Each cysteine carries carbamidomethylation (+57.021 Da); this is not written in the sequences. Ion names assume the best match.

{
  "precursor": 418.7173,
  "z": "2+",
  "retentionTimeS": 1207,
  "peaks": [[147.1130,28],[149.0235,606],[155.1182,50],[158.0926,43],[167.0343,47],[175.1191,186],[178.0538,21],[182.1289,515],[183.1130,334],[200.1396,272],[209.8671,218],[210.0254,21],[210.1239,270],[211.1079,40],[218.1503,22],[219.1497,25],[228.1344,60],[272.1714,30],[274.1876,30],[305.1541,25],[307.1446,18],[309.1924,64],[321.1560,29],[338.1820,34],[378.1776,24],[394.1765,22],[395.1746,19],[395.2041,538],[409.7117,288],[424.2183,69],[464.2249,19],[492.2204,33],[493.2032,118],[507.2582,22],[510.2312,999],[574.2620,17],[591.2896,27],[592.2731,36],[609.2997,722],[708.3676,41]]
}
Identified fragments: y1 (175.12) | y2 (338.18) | y3 (395.20) | y4 (510.23) | y5 (609.30) | y5++ (305.15) | y6 (708.37) | b2 (228.13) | y1-NH3 (158.09) | y2-NH3 (321.16) | y3-NH3 (378.18) | y4-H2O (492.22) | y4-NH3 (493.20) | y5-NH3 (592.27) | b2-H2O (210.12) | b2-NH3 (211.11) | b3-H2O (309.19) | b4-H2O (424.22) | a2 (200.14) | precursor-H2O++ (409.71)
Sequence: QVVN(deam)GYR (confidence 99%)
PTMs: deamidation on N4 | Chemical formula: C36H57N11O12 | Calculated monoisotopic mass: 835.4188 Da | Explained intensity: 65% | Source protein: Procathepsin L (Ctsl, P06797) | Residues: 90-96 | Species: Mus musculus | Measured neutral mass: 835.420 Da

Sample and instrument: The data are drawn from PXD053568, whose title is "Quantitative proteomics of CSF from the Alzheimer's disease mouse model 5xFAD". The sample analysed here came from Mus musculus. Sample details: material: cerebrospinal fluid. Proteins were subjected to digestion with trypsin. Instrument used: Q Exactive HF. Fragmentation used: HCD.